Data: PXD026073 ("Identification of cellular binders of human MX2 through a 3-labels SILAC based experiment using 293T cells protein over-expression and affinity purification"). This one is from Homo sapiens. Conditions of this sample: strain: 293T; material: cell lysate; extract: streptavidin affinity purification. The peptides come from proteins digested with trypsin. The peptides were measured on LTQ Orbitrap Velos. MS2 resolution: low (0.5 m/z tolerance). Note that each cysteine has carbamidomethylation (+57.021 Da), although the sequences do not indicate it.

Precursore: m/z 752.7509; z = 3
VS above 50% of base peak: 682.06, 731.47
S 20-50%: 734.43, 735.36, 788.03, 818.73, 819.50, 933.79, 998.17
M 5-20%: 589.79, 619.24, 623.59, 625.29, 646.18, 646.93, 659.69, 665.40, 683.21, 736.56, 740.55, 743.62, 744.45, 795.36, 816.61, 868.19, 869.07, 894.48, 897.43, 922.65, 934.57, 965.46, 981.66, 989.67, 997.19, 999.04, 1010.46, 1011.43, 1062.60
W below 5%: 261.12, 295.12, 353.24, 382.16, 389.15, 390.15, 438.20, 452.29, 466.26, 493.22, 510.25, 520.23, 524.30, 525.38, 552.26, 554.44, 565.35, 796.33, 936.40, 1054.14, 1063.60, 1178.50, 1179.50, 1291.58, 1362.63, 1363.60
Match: ALGVEQDLALPAIAVIGDQSSGK(+4.03) - confident
Formula: C98H162[2H]4N26O34
Monoisotopic mass: 2255.2311 Da
Mass error: -0.1 ppm
Share of listed intensity explained: 44%
Bonds covered: 12 of 22
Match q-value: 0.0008
Precursor neutral mass: 2255.231 Da
Order not shown by the fragments: A1-A9, S21-K23
Fragment assignments: y3 295.12; y4 382.16; b5-H2O 452.29; y5 510.25; b11++ 554.44; b12++ 589.79; y6 625.29; b13++ 646.18; b14++ or y7 682.06; b15++ 731.47; b16++ 788.03; y8 795.36; y8 iso1 796.33; b17++ 816.61; y9 894.48; b9 897.43; y10 965.46; b20++ 981.66; b10 1010.46; b10 iso1 1011.43; b12 1178.50; b12 iso1 1179.50; b13 1291.58; b14 1362.63; b14 iso1 1363.60